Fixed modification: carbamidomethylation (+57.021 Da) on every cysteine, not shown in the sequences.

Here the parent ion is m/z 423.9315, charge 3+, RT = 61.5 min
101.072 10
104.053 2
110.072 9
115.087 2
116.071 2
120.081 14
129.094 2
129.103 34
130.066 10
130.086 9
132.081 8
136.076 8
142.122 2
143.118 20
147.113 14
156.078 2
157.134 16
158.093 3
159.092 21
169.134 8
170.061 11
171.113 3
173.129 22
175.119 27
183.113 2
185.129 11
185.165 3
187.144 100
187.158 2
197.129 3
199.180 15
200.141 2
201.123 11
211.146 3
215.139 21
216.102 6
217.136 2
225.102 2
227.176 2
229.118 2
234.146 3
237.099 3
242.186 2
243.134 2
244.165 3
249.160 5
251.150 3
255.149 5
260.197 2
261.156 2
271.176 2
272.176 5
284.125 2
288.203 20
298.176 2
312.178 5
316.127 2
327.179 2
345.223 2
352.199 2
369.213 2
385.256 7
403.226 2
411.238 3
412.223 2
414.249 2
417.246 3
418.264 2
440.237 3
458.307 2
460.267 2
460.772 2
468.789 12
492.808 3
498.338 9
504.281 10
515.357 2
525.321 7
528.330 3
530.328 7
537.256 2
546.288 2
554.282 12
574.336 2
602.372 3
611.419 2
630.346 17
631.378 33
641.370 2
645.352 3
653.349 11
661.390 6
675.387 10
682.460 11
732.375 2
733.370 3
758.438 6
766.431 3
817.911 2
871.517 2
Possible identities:
1. TLALIKPDAISK: confident
Formula: C58H104N14O17
Error: +1.8 ppm
Backbone bonds with an ion: 8 of 11
Species: Homo sapiens
Stretches of unproven order: T1-L2, P7-D8, A9-I10
Identified fragments:
147.113,y1
234.146,y2
418.264,y4
630.346,y6
758.438,y7
871.517,y8
492.808,y9(2+)
528.330,y10(2+)
215.139,b2
129.103,y1-18
130.086,y1-17
201.123,y4-17(2+)
197.129,b2-18
187.144,a2
284.125,internal PDA
412.223,internal KPDA

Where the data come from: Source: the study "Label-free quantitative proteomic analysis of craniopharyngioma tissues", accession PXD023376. Sample species: Homo sapiens. Conditions of this sample: material: tumor tissue; clinical group: adamantinomatous craniopharyngioma. Proteins were proteolysed with trypsin. Recorded with HCD fragmentation (instrument: Q Exactive Plus).